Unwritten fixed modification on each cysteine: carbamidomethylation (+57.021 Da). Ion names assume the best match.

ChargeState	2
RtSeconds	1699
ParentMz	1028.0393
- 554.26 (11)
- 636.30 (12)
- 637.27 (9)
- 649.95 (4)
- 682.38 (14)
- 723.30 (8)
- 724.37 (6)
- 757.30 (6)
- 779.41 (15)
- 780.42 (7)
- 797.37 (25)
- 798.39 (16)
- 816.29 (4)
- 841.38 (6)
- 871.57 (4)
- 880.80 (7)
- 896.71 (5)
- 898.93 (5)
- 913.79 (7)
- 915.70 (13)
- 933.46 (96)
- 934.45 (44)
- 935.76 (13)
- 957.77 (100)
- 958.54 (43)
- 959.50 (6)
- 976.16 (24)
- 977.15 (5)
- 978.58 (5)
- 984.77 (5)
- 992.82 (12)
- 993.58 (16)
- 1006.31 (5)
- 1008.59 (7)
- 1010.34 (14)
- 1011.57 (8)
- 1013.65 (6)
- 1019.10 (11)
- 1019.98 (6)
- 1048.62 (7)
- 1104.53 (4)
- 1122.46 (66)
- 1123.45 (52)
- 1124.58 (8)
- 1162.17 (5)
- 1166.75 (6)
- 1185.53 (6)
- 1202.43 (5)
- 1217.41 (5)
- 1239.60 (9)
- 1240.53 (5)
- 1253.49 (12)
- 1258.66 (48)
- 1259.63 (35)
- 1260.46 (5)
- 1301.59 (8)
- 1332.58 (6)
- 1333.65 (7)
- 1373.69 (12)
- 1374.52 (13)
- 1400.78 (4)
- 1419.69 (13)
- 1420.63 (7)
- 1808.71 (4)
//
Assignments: 636.30 is y6 | 723.30 is y7 | 933.46 is y9 | 1048.62 is y10 | 1258.66 is y12 | 1373.69 is y13 | 978.58 is y18++ | 554.26 is b5 | 682.38 is b6 | 797.37 is b7 | 1122.46 is b10 | 1332.58 is b12 | 1419.69 is b13 | 779.41 is b7-H2O | 1104.53 is b10-H2O | 1019.10 is precursor-H2O++ | 798.39 is b7 isotope | 934.45 is y9 isotope | 1123.45 is b10 isotope | 1259.63 is y12 isotope | 1374.52 is y13 isotope | 1420.63 is b13 isotope
Ranking:
  VPVEEKDPLDPISPYGATK | confident
Mass error: +3.3 ppm | Explained intensity: 54% | Backbone bonds with an ion: 8 of 18 | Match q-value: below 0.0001 | Taxon: Eubacterium limosum | Precursor neutral mass: 2054.064 Da | Order taken from the database: P2-E5, P8-L9, P11-I12, P14-K19

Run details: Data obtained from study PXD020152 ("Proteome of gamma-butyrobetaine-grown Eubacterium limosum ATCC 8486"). Organism of origin: Eubacterium limosum. Sample conditions: strain: ATCC 8486; genome: CP019962.1; material: cells; treatment: gamma-butyrobetaine as growth substrate; dose: 50 mM; medium: defined anaerobic low salt medium. Digested with trypsin. Acquisition was done on Orbitrap Fusion. Fragment m/z values are accurate only to about 0.5.